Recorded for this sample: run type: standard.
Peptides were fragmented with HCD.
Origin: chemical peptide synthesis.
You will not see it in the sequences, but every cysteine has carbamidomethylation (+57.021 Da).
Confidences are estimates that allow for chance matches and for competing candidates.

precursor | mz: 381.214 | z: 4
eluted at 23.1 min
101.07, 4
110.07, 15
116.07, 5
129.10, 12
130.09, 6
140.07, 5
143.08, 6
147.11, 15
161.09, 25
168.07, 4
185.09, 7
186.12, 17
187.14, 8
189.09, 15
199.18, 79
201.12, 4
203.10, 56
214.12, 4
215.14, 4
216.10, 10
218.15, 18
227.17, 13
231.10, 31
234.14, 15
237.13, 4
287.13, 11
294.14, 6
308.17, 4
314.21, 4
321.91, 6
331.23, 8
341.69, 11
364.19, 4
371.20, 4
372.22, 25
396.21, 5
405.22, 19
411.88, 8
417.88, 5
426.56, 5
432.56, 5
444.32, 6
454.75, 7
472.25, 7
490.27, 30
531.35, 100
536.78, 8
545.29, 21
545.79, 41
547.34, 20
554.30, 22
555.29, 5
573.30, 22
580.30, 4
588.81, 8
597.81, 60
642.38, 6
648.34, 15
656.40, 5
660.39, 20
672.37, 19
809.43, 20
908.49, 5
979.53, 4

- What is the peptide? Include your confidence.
  LITSQAVHVTTHSK (99%)

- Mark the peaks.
  147.11 y1, 234.14 y2, 371.20 y3, 472.25 y4, 573.30 y5, 672.37 y6, 809.43 y7, 405.22 y7++, 908.49 y8, 454.75 y8++, 979.53 y9, 490.27 y9++, 554.30 y10++, 597.81 y11++, 648.34 y12++, 432.56 y12+++, 227.17 b2, 129.10 y1-H2O, 130.09 y1-NH3, 396.21 y7-H2O++, 545.29 y10-H2O++, 545.79 y10-NH3++, 588.81 y11-H2O++, 199.18 a2, 161.09 internal-TS-CO, 185.09 internal-TT-H2O, 187.14 internal-IT-CO, 189.09 internal-TS, 201.12 internal-VT, 203.10 internal-TT, 215.14 internal-IT, 216.10 internal-SQ, 237.13 internal-VH, 287.13 internal-SQA, 308.17 internal-AVH, 101.07 imm. Q, 110.07 imm. H

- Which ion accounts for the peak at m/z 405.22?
  The peak at m/z 405.22 belongs to y7++, i.e. the last 7 residues (HVTTHSK), charge 2+.

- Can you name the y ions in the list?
  y1, y2, y3, y4, y5, y6, y7, y8, y9, y10, y11 and y12.

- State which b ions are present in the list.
  b2.